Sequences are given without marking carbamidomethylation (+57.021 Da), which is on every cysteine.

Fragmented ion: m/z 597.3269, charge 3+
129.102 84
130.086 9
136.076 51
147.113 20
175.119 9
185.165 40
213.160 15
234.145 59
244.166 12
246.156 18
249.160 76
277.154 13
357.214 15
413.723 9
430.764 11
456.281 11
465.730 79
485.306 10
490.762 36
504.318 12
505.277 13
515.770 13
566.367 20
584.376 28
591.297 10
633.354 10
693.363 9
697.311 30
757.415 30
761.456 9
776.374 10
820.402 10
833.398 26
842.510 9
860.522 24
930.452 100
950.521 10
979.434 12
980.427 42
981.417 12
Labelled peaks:
* 129.102 = y1-H2O
* 130.086 = y1-NH3
* 136.076 = immonium Y
* 147.113 = y1
* 234.145 = y2
* 249.160 = a2
* 277.154 = b2
* 357.214 = int KVE
* 430.764 = b7 2+
* 456.281 = int VEKV
* 465.730 = y9 2+
* 485.306 = int KVEK
* 504.318 = b4
* 505.277 = y14 3+
* 591.297 = y5
* 633.354 = b5
* 693.363 = y13 2+
* 757.415 = y14 2+
* 761.456 = b6
* 776.374 = y7
* 833.398 = y8
* 842.510 = b7-H2O
* 860.522 = b7
* 930.452 = y9
Match: YIKVEKVPGGQLEDSK
Assignment confidence: 99%
Other candidates: none in contention
Elemental formula: C80H132N20O26 | Calculated monoisotopic mass: 1788.9622 Da | Precursor error: -1.8 ppm | Share of listed intensity explained: 69% | Bonds covered: 11 of 15 | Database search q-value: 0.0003

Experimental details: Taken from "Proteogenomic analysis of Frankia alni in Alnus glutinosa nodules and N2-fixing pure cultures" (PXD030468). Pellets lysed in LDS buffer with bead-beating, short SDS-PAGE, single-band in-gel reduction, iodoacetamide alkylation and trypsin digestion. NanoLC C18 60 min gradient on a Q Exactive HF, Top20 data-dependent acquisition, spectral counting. Sample conditions: organism: Frankia alni; strain: ACN14a. Proteins were subjected to digestion with trypsin. Data were collected on Q Exactive HF.